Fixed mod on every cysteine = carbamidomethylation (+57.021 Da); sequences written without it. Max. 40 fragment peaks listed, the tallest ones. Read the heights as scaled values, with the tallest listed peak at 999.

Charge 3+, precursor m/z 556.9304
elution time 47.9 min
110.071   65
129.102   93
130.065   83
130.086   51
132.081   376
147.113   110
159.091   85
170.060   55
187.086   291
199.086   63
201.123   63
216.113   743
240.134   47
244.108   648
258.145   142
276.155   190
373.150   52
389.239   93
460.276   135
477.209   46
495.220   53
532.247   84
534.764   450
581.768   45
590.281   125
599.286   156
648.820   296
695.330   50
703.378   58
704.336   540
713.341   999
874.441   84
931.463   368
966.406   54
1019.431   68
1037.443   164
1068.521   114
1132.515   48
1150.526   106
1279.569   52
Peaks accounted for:
147.113 → y1
276.155 → y2
389.239 → y3
460.276 → y4
703.378 → y6
874.441 → y8
931.463 → y9
1068.521 → y10
534.764 → y10(2+)
599.286 → y11(2+)
648.820 → y12(2+)
713.341 → y13(2+)
244.108 → b2
373.150 → b3
966.406 → b9
129.102 → y1-H2O
130.086 → y1-NH3
258.145 → y2-H2O
590.281 → y11-H2O(2+)
704.336 → y13-H2O(2+)
216.113 → a2
495.220 → internal-EVEH
110.071 → imm(H)
159.091 → imm(W)
Call: GWEVEHGGNGWAIEK
Probability correct: 99%
Runners-up: none close
PTMs: none; Molecular formula: C75H105N21O23; Theoretical neutral mass: 1667.7692 Da; Mass error: +0.1 ppm; Cleavages seen: 11 of 14; Taxon: Homo sapiens; Order taken from the database: G1-W2, G8-N9, G10-W11

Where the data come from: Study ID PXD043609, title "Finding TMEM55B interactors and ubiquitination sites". organism=Homo sapiens. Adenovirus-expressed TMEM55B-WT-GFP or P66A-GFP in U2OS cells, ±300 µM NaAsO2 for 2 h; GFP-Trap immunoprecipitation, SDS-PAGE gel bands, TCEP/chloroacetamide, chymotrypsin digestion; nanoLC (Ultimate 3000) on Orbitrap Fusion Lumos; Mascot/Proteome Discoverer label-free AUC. Recorded for this sample: strain: U2OS; material: cells; genotype: overexpression of TMEM55B-GFP; extract: GFP immunoprecipitation, gel bands. The instrument was Orbitrap Fusion Lumos, and the fragmentation method was HCD.